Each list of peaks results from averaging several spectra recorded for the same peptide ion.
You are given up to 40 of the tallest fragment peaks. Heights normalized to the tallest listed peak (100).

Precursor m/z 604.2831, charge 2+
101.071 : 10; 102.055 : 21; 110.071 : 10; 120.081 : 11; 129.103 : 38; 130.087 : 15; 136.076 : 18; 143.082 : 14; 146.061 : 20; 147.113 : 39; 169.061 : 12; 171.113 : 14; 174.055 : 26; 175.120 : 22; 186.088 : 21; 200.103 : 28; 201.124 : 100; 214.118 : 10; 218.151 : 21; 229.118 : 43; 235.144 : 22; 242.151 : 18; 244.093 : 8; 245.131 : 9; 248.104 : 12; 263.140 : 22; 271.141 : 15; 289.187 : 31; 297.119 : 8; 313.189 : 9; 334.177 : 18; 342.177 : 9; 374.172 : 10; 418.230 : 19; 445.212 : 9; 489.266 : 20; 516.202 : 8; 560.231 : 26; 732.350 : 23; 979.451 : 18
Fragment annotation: y_1 +K = 147.113, y_2 +A = 218.151, y_3 +A = 289.187, y_4 +E = 418.230, y_5 +A = 489.266, y_7 +EN = 732.350, y_9 +GW[+3.9949] = 979.451, b_2 +VE = 229.118, y_1-H2O = 129.103, y_1-NH3 = 130.087, a_2 = 201.124, int(AA) = 143.082, int(NA) = 186.088, int(EN) = 244.093, int(GW[+3.9949]) = 248.104, imm(E) = 102.055
First choice: VEGW[+3.9949]ENAEAAK
Conf.: confident
Mods: oxidation to kynurenine on W4 | Chemical formula: C51H78N14O20 | Bond coverage: 7 of 10 | Protein match: Inorganic pyrophosphatase (ppa, P0A7A9) | Protein's organism: Escherichia coli | Residues the ladder does not order: V1-E2, G3-W4, E5-N6

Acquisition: Derived from Escherichia coli. These are HCD spectra.